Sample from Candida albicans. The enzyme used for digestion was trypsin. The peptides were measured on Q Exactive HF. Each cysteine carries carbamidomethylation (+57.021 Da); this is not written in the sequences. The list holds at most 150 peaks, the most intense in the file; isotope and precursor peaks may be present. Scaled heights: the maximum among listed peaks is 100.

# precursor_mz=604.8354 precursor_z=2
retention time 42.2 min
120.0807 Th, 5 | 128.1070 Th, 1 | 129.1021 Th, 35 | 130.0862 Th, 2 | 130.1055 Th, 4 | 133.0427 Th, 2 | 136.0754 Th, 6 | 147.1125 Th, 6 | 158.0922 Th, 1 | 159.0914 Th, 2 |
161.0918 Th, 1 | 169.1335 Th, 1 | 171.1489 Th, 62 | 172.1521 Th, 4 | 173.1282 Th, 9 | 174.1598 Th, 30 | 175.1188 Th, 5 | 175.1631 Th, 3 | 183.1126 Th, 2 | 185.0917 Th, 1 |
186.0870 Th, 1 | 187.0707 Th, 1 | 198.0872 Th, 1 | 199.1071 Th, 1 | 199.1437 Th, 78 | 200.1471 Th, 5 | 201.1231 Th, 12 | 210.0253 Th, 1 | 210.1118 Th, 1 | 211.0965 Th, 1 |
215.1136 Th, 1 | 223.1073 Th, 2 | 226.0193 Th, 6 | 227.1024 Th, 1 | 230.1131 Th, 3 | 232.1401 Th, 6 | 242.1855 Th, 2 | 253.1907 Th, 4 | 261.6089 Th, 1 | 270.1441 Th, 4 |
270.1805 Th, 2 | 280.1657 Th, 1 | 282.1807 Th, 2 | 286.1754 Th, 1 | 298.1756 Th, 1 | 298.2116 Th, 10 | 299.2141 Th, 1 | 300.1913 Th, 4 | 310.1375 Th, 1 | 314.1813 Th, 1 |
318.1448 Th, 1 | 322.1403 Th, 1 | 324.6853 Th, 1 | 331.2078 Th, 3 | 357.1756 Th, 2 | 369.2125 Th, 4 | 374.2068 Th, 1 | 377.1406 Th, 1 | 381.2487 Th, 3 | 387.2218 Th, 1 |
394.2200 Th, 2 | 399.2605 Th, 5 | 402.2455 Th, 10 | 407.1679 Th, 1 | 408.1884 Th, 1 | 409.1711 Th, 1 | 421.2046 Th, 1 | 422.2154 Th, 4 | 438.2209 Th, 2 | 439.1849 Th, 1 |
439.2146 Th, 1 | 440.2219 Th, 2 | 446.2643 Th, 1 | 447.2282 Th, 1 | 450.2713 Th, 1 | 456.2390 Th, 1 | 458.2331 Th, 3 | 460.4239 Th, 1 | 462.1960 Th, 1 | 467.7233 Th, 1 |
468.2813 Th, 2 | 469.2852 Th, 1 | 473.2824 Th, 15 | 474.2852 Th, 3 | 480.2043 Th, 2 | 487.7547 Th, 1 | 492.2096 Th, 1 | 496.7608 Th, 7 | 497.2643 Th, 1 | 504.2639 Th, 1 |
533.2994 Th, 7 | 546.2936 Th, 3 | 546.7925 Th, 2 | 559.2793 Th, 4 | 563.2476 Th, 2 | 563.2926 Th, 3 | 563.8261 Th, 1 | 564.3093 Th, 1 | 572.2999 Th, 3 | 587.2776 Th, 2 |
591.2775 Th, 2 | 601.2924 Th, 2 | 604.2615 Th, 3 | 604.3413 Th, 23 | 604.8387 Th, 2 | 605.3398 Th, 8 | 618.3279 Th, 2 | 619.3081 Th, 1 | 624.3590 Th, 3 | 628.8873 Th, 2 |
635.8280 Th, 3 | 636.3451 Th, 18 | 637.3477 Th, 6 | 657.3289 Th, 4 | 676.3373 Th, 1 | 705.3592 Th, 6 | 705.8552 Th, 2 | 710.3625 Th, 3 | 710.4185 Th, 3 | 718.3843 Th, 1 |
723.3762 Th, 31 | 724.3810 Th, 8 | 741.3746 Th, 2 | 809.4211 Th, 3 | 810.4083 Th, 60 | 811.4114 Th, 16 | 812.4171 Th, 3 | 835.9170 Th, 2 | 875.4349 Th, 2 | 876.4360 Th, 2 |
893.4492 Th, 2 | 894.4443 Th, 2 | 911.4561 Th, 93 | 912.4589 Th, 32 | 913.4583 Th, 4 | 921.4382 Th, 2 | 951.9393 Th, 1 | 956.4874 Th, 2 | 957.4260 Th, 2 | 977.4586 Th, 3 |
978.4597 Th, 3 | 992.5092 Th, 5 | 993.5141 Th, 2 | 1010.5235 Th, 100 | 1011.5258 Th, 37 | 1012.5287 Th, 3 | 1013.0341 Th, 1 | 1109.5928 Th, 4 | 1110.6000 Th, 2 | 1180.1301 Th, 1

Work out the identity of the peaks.
* 1010.5235 = y10
* 911.4561 = y9
* 199.1437 = b2
* 171.1489 = a2
* 810.4083 = y8
* 1011.5258 = y10 M+1
* 912.4589 = y9 M+1
* 723.3762 = y7
* 636.3451 = y6
* 811.4114 = y8 M+1
* 473.2824 = y5
* 201.1231 = int VT
* 298.2116 = b3
* 402.2455 = y4
* 173.1282 = int VT-CO
* 724.3810 = y7 M+1
* 496.7608 = y10-H2O++
* 136.0754 = imm Y
* 637.3477 = y6 M+1
* 232.1401 = y2
* 175.1188 = y1
* 399.2605 = b4
* 992.5092 = y10-H2O
* 200.1471 = b2 M+1
* 1109.5928 = y11
* 913.4583 = y9 M+2
* 172.1521 = a2 M+1
* 300.1913 = int VVT
* 331.2078 = y3
* 546.2936 = y11-H2O++
* 1012.5287 = y10 M+2
* 812.4171 = y8 M+2
* 474.2852 = y5 M+1
* 381.2487 = b4-H2O
* 604.8387 = parent++
* 1110.6000 = y11 M+1
* 893.4492 = y9-H2O
* 282.1807 = int VVT-H2O
* 468.2813 = b5-H2O
* 993.5141 = y10-H2O M+1
* 183.1126 = int VT-H2O
* 546.7925 = y11-H2O++ M+1
* 409.1711 = int SSYA
* 215.1136 = y2-NH3
* 158.0922 = y1-NH3
* 387.2218 = int VVTS
* 314.1813 = y3-NH3
* 447.2282 = y9-H2O++
* 439.1849 = int TSSY
* 497.2643 = y10-H2O++ M+1
* 322.1403 = int SYA
* 469.2852 = b5-H2O M+1
* 299.2141 = b3 M+1

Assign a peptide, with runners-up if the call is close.
  VVVTSSYAAVGR (confidence 0.99)

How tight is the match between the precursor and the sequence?
The theoretical m/z is 604.8353, which gives an error of +0.1 ppm.